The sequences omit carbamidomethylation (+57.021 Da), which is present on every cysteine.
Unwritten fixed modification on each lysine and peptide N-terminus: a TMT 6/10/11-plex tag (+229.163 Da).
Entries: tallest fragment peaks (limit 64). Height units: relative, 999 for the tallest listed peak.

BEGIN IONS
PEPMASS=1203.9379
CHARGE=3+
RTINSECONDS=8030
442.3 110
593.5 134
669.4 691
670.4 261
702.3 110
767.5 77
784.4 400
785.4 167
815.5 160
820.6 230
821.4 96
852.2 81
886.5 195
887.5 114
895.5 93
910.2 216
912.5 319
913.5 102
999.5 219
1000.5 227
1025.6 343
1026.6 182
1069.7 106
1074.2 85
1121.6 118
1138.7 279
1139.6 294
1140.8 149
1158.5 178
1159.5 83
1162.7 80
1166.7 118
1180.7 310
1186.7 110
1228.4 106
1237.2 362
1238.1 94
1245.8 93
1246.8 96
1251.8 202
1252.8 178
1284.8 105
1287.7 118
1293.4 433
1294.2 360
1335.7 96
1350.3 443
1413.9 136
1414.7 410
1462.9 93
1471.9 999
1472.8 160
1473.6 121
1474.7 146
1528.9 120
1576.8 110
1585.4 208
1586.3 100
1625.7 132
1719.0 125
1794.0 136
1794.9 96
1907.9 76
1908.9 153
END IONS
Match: ETGANLAICQWGFDDEANHLLLQN[Deamidated]NLPAVR - about even, 60%; or ETGANLAICQWGFDDEANHLLLQNN[Deamidated]LPAVR - less likely, 35%
Same sequence; the site is what is uncertain.
Source protein: T-complex protein 1 subunit epsilon (CCT5, P48643) | Residues: 294-323 | Protein's organism: Homo sapiens
Ions assigned for the leading candidate:
mz,ion
442.3,y(4)
669.4,y(6)
670.4,y(6) isotope
702.3,b(5)
767.5,y(7)-NH3
784.4,y(7)
785.4,y(7) isotope
815.5,b(6)
852.2,y(15)++
886.5,b(7)
887.5,b(7) isotope
895.5,y(8)-NH3
912.5,y(8)
913.5,y(8) isotope
999.5,b(8)
1025.6,y(9)
1026.6,y(9) isotope
1121.6,y(10)-NH3
1138.7,y(10)
1251.8,y(11)
1252.8,y(11) isotope
1287.7,b(10)
1293.4,b(21)++
1413.9,b(23)++
1907.9,b(15)

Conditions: Biological source: Homo sapiens. Sample details: fraction: 2. For digestion, trypsin was used. The instrument was Orbitrap Fusion Lumos, and the fragmentation method was CID. The fragment scans are low resolution (about ±0.5 m/z).